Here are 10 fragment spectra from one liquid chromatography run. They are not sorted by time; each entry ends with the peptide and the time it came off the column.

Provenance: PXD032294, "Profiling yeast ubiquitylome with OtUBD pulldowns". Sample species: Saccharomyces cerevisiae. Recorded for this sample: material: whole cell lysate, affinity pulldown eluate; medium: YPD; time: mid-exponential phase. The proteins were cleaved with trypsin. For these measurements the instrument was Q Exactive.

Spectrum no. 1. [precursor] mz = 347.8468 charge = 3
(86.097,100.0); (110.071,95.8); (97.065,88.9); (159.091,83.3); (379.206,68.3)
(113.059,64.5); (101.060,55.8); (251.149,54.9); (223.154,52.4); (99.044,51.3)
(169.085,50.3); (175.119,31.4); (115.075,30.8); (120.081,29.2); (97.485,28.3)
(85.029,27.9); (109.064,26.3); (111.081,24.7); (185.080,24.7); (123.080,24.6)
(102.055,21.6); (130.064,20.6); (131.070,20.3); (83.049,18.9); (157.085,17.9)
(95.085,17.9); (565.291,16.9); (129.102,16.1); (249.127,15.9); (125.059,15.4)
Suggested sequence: HLPEWGFR
Match confidence: high, 95%
Lower-ranked matches: none found
Peak annotations:
(86.097,100.0) imm. L/I; (110.071,95.8) imm. H; (97.065,88.9) ?; (159.091,83.3) imm. W; (379.206,68.3) y3
(113.059,64.5) ?; (101.060,55.8) ?; (251.149,54.9) b2; (223.154,52.4) a2; (99.044,51.3) ?
(169.085,50.3) ?; (175.119,31.4) y1; (115.075,30.8) ?; (120.081,29.2) imm. F; (97.485,28.3) ?
(85.029,27.9) ?; (109.064,26.3) ?; (111.081,24.7) ?; (185.080,24.7) ?; (123.080,24.6) ?
(102.055,21.6) imm. E; (130.064,20.6) ?; (131.070,20.3) ?; (83.049,18.9) ?; (157.085,17.9) ?
(95.085,17.9) ?; (565.291,16.9) y4; (129.102,16.1) ?; (249.127,15.9) ?; (125.059,15.4) ?
Eluted at 96.1 min

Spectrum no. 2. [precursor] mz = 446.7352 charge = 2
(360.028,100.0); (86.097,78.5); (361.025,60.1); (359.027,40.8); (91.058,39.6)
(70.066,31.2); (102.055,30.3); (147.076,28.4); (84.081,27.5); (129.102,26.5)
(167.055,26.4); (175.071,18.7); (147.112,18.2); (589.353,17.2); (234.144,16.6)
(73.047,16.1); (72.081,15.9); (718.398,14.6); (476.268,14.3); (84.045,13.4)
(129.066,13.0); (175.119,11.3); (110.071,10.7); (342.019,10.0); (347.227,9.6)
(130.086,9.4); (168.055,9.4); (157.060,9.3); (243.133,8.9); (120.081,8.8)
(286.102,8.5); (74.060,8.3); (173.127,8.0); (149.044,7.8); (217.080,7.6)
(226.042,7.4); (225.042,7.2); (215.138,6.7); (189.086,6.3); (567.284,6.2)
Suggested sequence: SSEIELSK
Match confidence: very high, 99%
Lower-ranked matches: none found
Peak annotations:
(360.028,100.0) ?; (86.097,78.5) imm. L/I; (361.025,60.1) ?; (359.027,40.8) ?; (91.058,39.6) ?
(70.066,31.2) ?; (102.055,30.3) imm. E; (147.076,28.4) a2; (84.081,27.5) imm. K-NH3; (129.102,26.5) y1-H2O
(167.055,26.4) ?; (175.071,18.7) b2; (147.112,18.2) y1; (589.353,17.2) y5; (234.144,16.6) y2
(73.047,16.1) ?; (72.081,15.9) ?; (718.398,14.6) y6; (476.268,14.3) y4; (84.045,13.4) imm. E-H2O
(129.066,13.0) ?; (175.119,11.3) ?; (110.071,10.7) ?; (342.019,10.0) ?; (347.227,9.6) y3
(130.086,9.4) y1-NH3; (168.055,9.4) ?; (157.060,9.3) b2-H2O; (243.133,8.9) ?; (120.081,8.8) ?
(286.102,8.5) b3-H2O; (74.060,8.3) ?; (173.127,8.0) ?; (149.044,7.8) ?; (217.080,7.6) ?
(226.042,7.4) ?; (225.042,7.2) ?; (215.138,6.7) ?; (189.086,6.3) ?; (567.284,6.2) ?
Eluted at 47.2 min

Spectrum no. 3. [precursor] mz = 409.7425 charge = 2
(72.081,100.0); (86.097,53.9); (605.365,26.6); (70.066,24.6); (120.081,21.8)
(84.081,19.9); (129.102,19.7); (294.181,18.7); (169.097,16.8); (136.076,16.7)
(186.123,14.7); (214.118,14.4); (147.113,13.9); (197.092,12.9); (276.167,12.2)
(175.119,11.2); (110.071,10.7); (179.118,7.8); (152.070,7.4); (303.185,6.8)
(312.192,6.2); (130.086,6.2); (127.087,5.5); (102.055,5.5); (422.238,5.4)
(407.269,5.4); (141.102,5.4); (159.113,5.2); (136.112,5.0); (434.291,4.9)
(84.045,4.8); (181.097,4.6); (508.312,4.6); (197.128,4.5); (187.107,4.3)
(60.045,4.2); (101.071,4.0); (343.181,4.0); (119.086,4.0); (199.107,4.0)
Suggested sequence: VNPTLFK
Match confidence: very high, 99%
Lower-ranked matches: none found
Peak annotations:
(72.081,100.0) imm. V; (86.097,53.9) imm. L/I; (605.365,26.6) y5; (70.066,24.6) imm. P; (120.081,21.8) imm. F
(84.081,19.9) imm. K-NH3; (129.102,19.7) y1-H2O; (294.181,18.7) y2; (169.097,16.8) ?; (136.076,16.7) ?
(186.123,14.7) a2; (214.118,14.4) b2; (147.113,13.9) y1; (197.092,12.9) b2-NH3; (276.167,12.2) ?
(175.119,11.2) ?; (110.071,10.7) ?; (179.118,7.8) ?; (152.070,7.4) ?; (303.185,6.8) y5++
(312.192,6.2) int(PTL); (130.086,6.2) y1-NH3; (127.087,5.5) ?; (102.055,5.5) ?; (422.238,5.4) ?
(407.269,5.4) y3; (141.102,5.4) ?; (159.113,5.2) ?; (136.112,5.0) ?; (434.291,4.9) ?
(84.045,4.8) ?; (181.097,4.6) int(PT-H2O); (508.312,4.6) y4; (197.128,4.5) ?; (187.107,4.3) ?
(60.045,4.2) ?; (101.071,4.0) ?; (343.181,4.0) ?; (119.086,4.0) ?; (199.107,4.0) int(PT)
Eluted at 73.2 min

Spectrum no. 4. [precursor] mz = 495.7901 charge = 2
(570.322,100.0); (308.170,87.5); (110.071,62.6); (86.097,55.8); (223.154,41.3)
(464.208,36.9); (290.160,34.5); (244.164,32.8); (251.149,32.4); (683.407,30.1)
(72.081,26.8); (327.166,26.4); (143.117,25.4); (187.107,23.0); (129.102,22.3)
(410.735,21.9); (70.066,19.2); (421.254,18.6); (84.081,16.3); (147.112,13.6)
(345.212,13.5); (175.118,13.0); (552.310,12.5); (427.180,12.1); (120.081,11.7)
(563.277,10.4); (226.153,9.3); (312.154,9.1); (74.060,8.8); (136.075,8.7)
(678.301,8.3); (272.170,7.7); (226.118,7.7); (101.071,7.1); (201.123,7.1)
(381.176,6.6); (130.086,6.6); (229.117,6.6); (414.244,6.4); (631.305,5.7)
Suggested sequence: GIHIPQTPK
Match confidence: very high, 99%
Lower-ranked matches: none found
Peak annotations:
(570.322,100.0) y5; (308.170,87.5) b3; (110.071,62.6) imm. H; (86.097,55.8) imm. L/I; (223.154,41.3) int(IH-CO)
(464.208,36.9) ?; (290.160,34.5) b3-H2O; (244.164,32.8) y2; (251.149,32.4) int(IH); (683.407,30.1) y6
(72.081,26.8) ?; (327.166,26.4) int(PQT); (143.117,25.4) a2; (187.107,23.0) ?; (129.102,22.3) y1-H2O
(410.735,21.9) y7++; (70.066,19.2) imm. P; (421.254,18.6) b4; (84.081,16.3) imm. K-NH3; (147.112,13.6) y1
(345.212,13.5) y3; (175.118,13.0) ?; (552.310,12.5) y5-H2O; (427.180,12.1) ?; (120.081,11.7) ?
(563.277,10.4) ?; (226.153,9.3) y2-H2O; (312.154,9.1) ?; (74.060,8.8) imm. T; (136.075,8.7) ?
(678.301,8.3) ?; (272.170,7.7) ?; (226.118,7.7) int(PQ); (101.071,7.1) imm. Q; (201.123,7.1) ?
(381.176,6.6) ?; (130.086,6.6) y1-NH3; (229.117,6.6) ?; (414.244,6.4) ?; (631.305,5.7) ?
Eluted at 61.8 min

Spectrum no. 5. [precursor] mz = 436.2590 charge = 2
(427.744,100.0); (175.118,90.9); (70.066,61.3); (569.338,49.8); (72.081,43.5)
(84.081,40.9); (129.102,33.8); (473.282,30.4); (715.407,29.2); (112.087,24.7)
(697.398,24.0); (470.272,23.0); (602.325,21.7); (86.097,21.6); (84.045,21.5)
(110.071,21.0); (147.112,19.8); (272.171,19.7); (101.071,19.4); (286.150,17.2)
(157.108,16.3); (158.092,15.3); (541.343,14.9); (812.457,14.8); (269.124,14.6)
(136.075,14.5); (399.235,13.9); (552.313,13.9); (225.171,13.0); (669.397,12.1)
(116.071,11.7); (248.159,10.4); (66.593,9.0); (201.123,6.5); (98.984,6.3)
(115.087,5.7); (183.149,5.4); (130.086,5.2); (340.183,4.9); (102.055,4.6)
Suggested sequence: RLEAVQR
Match confidence: very high, 99%
Lower-ranked matches: none found
Peak annotations:
(427.744,100.0) prec-NH3++; (175.118,90.9) y1; (70.066,61.3) ?; (569.338,49.8) b5; (72.081,43.5) imm. V
(84.081,40.9) ?; (129.102,33.8) ?; (473.282,30.4) y4; (715.407,29.2) y6; (112.087,24.7) imm. R-NH3
(697.398,24.0) b6; (470.272,23.0) b4; (602.325,21.7) y5; (86.097,21.6) imm. L/I; (84.045,21.5) imm. E-H2O
(110.071,21.0) ?; (147.112,19.8) ?; (272.171,19.7) ?; (101.071,19.4) imm. Q; (286.150,17.2) y2-NH3
(157.108,16.3) y1-H2O; (158.092,15.3) y1-NH3; (541.343,14.9) a5; (812.457,14.8) ?; (269.124,14.6) ?
(136.075,14.5) ?; (399.235,13.9) b3; (552.313,13.9) b5-NH3; (225.171,13.0) ?; (669.397,12.1) ?
(116.071,11.7) ?; (248.159,10.4) ?; (66.593,9.0) ?; (201.123,6.5) ?; (98.984,6.3) ?
(115.087,5.7) ?; (183.149,5.4) ?; (130.086,5.2) ?; (340.183,4.9) ?; (102.055,4.6) imm. E
Eluted at 27.1 min

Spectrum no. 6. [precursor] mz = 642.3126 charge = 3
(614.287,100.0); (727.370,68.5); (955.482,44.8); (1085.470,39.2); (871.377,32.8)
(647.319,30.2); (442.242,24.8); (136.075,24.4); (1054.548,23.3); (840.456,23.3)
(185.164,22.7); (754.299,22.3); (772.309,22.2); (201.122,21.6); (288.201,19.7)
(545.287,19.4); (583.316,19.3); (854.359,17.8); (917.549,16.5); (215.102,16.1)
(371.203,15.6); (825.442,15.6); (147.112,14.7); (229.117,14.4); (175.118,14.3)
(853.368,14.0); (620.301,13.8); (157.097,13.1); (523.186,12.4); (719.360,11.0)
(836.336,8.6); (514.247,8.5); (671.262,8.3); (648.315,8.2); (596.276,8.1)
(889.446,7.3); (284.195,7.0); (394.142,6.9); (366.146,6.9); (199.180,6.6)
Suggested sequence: SPQENDTVVDILGDAHSK
Match confidence: very high, 99%
Lower-ranked matches: none found
Peak annotations:
(614.287,100.0) y6; (727.370,68.5) y7; (955.482,44.8) y9; (1085.470,39.2) b10; (871.377,32.8) b8
(647.319,30.2) ?; (442.242,24.8) y4; (136.075,24.4) ?; (1054.548,23.3) y10; (840.456,23.3) y8
(185.164,22.7) ?; (754.299,22.3) b7-H2O; (772.309,22.2) b7; (201.122,21.6) int(TV); (288.201,19.7) ?
(545.287,19.4) ?; (583.316,19.3) ?; (854.359,17.8) ?; (917.549,16.5) ?; (215.102,16.1) int(VD)
(371.203,15.6) y3; (825.442,15.6) ?; (147.112,14.7) y1; (229.117,14.4) int(DI); (175.118,14.3) ?
(853.368,14.0) b8-H2O; (620.301,13.8) ?; (157.097,13.1) a2; (523.186,12.4) ?; (719.360,11.0) ?
(836.336,8.6) ?; (514.247,8.5) ?; (671.262,8.3) b6; (648.315,8.2) ?; (596.276,8.1) y6-H2O
(889.446,7.3) ?; (284.195,7.0) int(ILG); (394.142,6.9) ?; (366.146,6.9) ?; (199.180,6.6) ?
Eluted at 104.5 min

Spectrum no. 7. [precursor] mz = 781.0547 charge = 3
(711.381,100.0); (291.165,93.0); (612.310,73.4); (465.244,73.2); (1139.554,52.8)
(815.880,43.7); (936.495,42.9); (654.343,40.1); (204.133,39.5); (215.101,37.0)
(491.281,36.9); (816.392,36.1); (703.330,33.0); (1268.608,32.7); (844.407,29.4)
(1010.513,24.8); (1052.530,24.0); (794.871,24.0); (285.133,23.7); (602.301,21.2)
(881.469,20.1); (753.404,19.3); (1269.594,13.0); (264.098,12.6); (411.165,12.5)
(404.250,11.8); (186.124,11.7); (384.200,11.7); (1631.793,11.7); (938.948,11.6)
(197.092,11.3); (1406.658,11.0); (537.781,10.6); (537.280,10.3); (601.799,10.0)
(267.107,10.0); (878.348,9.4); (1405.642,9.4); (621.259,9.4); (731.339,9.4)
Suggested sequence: [Acetyl]-ATLHFVPQHEEEQVYSISGK
Match confidence: very high, 99%
Lower-ranked matches: none found
Peak annotations:
(711.381,100.0) b6; (291.165,93.0) y3; (612.310,73.4) b5; (465.244,73.2) b4; (1139.554,52.8) y10
(815.880,43.7) y14++; (936.495,42.9) b8; (654.343,40.1) y6; (204.133,39.5) y2; (215.101,37.0) b2
(491.281,36.9) y5; (816.392,36.1) ?; (703.330,33.0) y12++; (1268.608,32.7) y11; (844.407,29.4) b14++
(1010.513,24.8) y9; (1052.530,24.0) ?; (794.871,24.0) b13++; (285.133,23.7) int(HF); (602.301,21.2) ?
(881.469,20.1) y8; (753.404,19.3) y7; (1269.594,13.0) ?; (264.098,12.6) ?; (411.165,12.5) ?
(404.250,11.8) y4; (186.124,11.7) y2-H2O; (384.200,11.7) int(HFV); (1631.793,11.7) ?; (938.948,11.6) y16++
(197.092,11.3) b2-H2O; (1406.658,11.0) ?; (537.781,10.6) b9++ isotope; (537.280,10.3) b9++; (601.799,10.0) b10++
(267.107,10.0) int(HE); (878.348,9.4) ?; (1405.642,9.4) y12; (621.259,9.4) int(PQHEE); (731.339,9.4) ?
Eluted at 113.1 min

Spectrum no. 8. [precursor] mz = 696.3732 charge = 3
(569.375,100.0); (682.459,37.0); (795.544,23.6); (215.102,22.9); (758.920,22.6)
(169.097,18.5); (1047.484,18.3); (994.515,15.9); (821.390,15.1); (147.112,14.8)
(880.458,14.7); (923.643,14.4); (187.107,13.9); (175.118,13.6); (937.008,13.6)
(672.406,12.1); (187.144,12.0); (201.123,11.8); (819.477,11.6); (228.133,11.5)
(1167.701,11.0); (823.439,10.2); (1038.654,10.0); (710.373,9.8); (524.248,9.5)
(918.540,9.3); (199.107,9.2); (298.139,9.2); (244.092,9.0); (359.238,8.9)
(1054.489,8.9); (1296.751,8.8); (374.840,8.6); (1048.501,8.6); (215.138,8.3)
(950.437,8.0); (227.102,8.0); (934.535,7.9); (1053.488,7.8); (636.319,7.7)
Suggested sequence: VDLNEGYEEDKLLPLALR
Match confidence: very high, 99%
Lower-ranked matches: none found
Peak annotations:
(569.375,100.0) y5; (682.459,37.0) y6; (795.544,23.6) y7; (215.102,22.9) b2; (758.920,22.6) y13++
(169.097,18.5) ?; (1047.484,18.3) ?; (994.515,15.9) y17++; (821.390,15.1) ?; (147.112,14.8) ?
(880.458,14.7) y15++; (923.643,14.4) y8; (187.107,13.9) a2; (175.118,13.6) y1; (937.008,13.6) y16++
(672.406,12.1) ?; (187.144,12.0) ?; (201.123,11.8) ?; (819.477,11.6) ?; (228.133,11.5) int(LN)
(1167.701,11.0) y10; (823.439,10.2) y14++; (1038.654,10.0) y9; (710.373,9.8) ?; (524.248,9.5) ?
(918.540,9.3) ?; (199.107,9.2) ?; (298.139,9.2) ?; (244.092,9.0) int(NE); (359.238,8.9) y3
(1054.489,8.9) ?; (1296.751,8.8) y11; (374.840,8.6) ?; (1048.501,8.6) ?; (215.138,8.3) ?
(950.437,8.0) ?; (227.102,8.0) ?; (934.535,7.9) ?; (1053.488,7.8) ?; (636.319,7.7) ?
Eluted at 140.0 min

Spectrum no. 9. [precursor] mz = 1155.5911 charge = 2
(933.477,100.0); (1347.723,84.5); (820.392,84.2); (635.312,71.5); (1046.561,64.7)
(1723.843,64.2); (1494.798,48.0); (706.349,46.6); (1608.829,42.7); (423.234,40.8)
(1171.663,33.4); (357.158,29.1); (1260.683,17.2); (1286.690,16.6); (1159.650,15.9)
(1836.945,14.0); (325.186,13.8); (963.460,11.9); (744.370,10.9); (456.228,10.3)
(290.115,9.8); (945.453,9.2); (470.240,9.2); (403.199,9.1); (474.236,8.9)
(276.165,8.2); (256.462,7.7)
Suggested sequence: AIMSALDNFSTLILNAPDFTR
Match confidence: very high, 99%
Lower-ranked matches: none found
Peak annotations:
(933.477,100.0) y8; (1347.723,84.5) y12; (820.392,84.2) y7; (635.312,71.5) y5; (1046.561,64.7) y9
(1723.843,64.2) y15; (1494.798,48.0) y13; (706.349,46.6) y6; (1608.829,42.7) y14; (423.234,40.8) y3
(1171.663,33.4) ?; (357.158,29.1) ?; (1260.683,17.2) y11; (1286.690,16.6) ?; (1159.650,15.9) y10
(1836.945,14.0) y16; (325.186,13.8) ?; (963.460,11.9) b9; (744.370,10.9) ?; (456.228,10.3) b5-H2O
(290.115,9.8) int(MSA); (945.453,9.2) b9-H2O; (470.240,9.2) ?; (403.199,9.1) b4; (474.236,8.9) b5
(276.165,8.2) y2; (256.462,7.7) ?
Eluted at 168.6 min

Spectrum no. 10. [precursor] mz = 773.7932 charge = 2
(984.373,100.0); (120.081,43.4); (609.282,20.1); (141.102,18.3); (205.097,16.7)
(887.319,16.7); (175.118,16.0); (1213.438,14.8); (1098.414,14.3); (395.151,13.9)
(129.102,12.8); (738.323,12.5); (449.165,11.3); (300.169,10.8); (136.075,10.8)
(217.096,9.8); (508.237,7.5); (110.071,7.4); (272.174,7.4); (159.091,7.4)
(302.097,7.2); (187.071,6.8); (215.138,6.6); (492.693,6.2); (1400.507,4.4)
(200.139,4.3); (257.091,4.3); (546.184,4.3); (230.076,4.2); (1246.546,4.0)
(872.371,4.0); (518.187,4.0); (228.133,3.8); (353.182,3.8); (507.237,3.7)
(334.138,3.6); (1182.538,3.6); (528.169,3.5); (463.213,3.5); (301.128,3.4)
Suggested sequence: FGEDNPC[Methylthio]ETLC[Methylthio]AR
Match confidence: very high, 99%
Lower-ranked matches: none found
Peak annotations:
(984.373,100.0) y8; (120.081,43.4) imm. F; (609.282,20.1) y5; (141.102,18.3) ?; (205.097,16.7) b2
(887.319,16.7) y7; (175.118,16.0) y1; (1213.438,14.8) y10; (1098.414,14.3) y9; (395.151,13.9) y3
(129.102,12.8) ?; (738.323,12.5) y6; (449.165,11.3) b4; (300.169,10.8) ?; (136.075,10.8) ?
(217.096,9.8) ?; (508.237,7.5) y4; (110.071,7.4) ?; (272.174,7.4) ?; (159.091,7.4) ?
(302.097,7.2) int(GED); (187.071,6.8) int(GE); (215.138,6.6) int(TL); (492.693,6.2) y8++; (1400.507,4.4) ?
(200.139,4.3) ?; (257.091,4.3) ?; (546.184,4.3) b5-NH3; (230.076,4.2) int(DN); (1246.546,4.0) ?
(872.371,4.0) ?; (518.187,4.0) ?; (228.133,3.8) ?; (353.182,3.8) ?; (507.237,3.7) ?
(334.138,3.6) b3; (1182.538,3.6) ?; (528.169,3.5) ?; (463.213,3.5) ?; (301.128,3.4) ?
Eluted at 151.2 min